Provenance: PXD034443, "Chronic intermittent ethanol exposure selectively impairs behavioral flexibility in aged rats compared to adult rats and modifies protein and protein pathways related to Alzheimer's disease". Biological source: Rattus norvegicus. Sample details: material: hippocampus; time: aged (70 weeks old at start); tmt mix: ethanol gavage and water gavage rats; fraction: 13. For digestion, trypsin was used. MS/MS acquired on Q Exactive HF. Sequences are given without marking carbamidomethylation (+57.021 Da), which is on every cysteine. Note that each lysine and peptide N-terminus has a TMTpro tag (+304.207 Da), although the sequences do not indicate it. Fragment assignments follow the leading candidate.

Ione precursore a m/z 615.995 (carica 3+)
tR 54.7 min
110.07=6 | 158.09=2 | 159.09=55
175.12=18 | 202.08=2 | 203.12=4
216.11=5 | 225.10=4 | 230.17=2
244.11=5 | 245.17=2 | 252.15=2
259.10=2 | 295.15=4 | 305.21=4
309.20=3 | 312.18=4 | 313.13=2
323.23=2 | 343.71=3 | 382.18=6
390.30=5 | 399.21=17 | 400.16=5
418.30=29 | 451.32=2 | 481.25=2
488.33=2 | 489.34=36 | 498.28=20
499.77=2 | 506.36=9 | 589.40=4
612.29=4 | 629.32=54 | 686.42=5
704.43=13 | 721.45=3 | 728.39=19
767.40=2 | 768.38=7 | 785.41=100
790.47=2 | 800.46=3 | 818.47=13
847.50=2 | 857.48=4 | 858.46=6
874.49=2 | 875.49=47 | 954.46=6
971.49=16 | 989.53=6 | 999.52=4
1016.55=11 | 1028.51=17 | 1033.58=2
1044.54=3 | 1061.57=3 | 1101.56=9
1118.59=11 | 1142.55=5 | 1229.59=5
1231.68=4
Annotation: [(175.12, "y(1)"), (312.18, "y(2)"), (399.21, "y(3)"), (498.28, "y(4)"), (629.32, "y(5)"), (728.39, "y(6)"), (785.41, "y(7)"), (971.49, "y(8)"), (1028.51, "y(9)"), (1142.55, "y(10)"), (1229.59, "y(11)"), (418.30, "b(1)"), (489.34, "b(2)"), (704.43, "b(4)"), (818.47, "b(5)"), (875.49, "b(6)"), (1061.57, "b(7)"), (1118.59, "b(8)"), (158.09, "y(1)-NH3"), (295.15, "y(2)-NH3"), (382.18, "y(3)-NH3"), (481.25, "y(4)-NH3"), (612.29, "y(5)-NH3"), (767.40, "y(7)-H2O"), (768.38, "y(7)-NH3"), (954.46, "y(8)-NH3"), (686.42, "b(4)-H2O"), (800.46, "b(5)-H2O"), (857.48, "b(6)-H2O"), (858.46, "b(6)-NH3"), (1044.54, "b(7)-NH3"), (1101.56, "b(8)-NH3"), (390.30, "a(1)"), (589.40, "a(3)"), (790.47, "a(5)"), (847.50, "a(6)"), (1033.58, "a(7)"), (202.08, "internal SN"), (216.11, "internal GW-CO"), (225.10, "internal SH"), (244.11, "internal GW"), (259.10, "internal SNG"), (110.07, "immonium H"), (159.09, "immonium W"), (305.21, "whole tag")]
Interpretation: LAQSNGWGVMVSHR, 99%
Modifications: only the fixed ones; Molecular formula: C74[13C]7H129N23[15N]2O22S; Calculated monoisotopic mass: 1844.9640 Da; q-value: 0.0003